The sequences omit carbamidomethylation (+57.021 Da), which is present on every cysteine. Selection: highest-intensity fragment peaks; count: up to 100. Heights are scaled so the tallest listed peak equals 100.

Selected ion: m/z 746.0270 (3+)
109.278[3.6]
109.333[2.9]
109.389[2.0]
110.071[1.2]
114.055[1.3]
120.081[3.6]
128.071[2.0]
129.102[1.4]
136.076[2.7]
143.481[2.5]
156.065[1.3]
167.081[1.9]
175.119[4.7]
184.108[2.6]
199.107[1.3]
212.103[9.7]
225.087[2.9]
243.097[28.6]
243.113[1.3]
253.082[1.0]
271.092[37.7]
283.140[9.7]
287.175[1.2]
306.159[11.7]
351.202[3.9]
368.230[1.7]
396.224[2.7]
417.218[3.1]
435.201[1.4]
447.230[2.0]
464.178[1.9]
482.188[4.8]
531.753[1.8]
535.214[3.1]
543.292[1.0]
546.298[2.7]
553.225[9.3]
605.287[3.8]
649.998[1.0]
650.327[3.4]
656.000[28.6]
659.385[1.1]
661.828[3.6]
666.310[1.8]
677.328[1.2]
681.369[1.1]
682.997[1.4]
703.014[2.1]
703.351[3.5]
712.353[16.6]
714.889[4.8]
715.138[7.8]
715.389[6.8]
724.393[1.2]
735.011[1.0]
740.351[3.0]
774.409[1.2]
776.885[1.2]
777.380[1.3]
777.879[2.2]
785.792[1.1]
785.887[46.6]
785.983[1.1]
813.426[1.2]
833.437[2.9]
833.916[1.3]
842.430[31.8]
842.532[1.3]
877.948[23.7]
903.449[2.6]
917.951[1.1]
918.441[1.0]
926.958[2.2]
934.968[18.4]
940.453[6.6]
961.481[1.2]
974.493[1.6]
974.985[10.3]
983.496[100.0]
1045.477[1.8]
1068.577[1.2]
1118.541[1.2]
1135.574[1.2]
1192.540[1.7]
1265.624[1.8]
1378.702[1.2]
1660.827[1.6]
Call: [Delta:H(2)C(2)]-EDPNALFTLFNDRIEEMR (prob. 0.90)
Modified residues: an acetaldehyde adduct on the N-terminus; Error: -1.7 ppm; Share of listed intensity explained: 82%; Bonds covered: 15 of 17; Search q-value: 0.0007; From protein: Condensin complex subunit capg-1 (capg-1, G5EFJ4); Residues: 626-643; Organism: Caenorhabditis elegans; Measured neutral mass: 2235.059 Da
Annotated peaks: immonium F (120.081), a(1) (128.071), b(1) (156.065), y(1) (175.119), internal PN-28 (184.108), internal PN (212.103), a(2) (243.097), b(2)-18 (253.082), b(2) (271.092), internal PNA (283.140), y(2) (306.159), internal PNAL (396.224), y(6)^2 (417.218), y(3) (435.201), b(4)-18 (464.178), b(4) (482.188), y(8)^2 (531.753), b(5)-18 (535.214), internal PNALF (543.292), b(5) (553.225), y(9)^2 (605.287), y(16)^3 (656.000), y(10)^2 (661.828), b(6) (666.310), y(5) (677.328), y(11)-18^2 (703.351), y(11)^2 (712.353), precursor-17^3 (740.351), y(12)-18^2 (776.885), y(12)-17^2 (777.380), y(12)-17^2 iso1 (777.879), y(12)^2 (785.887), y(6) (833.437), y(13)-17^2 (833.916), y(13)^2 (842.430), y(14)^2 (877.948), y(15)^2 (934.968), y(16)-18^2 (974.493), y(16)-17^2 (974.985), y(16)^2 (983.496), y(8)-17 (1045.477), precursor^2 (1118.541), y(9)-17 (1192.540)

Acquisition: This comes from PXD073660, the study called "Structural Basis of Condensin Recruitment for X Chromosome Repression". The sample comes from Caenorhabditis elegans. Experimental condition: treatment: BS3 cross-linking; dose: 0.5 mM BS3; extract: in-gel trypsin digest of cross-linked bands. Enzyme: trypsin. MS used: Orbitrap Ascend.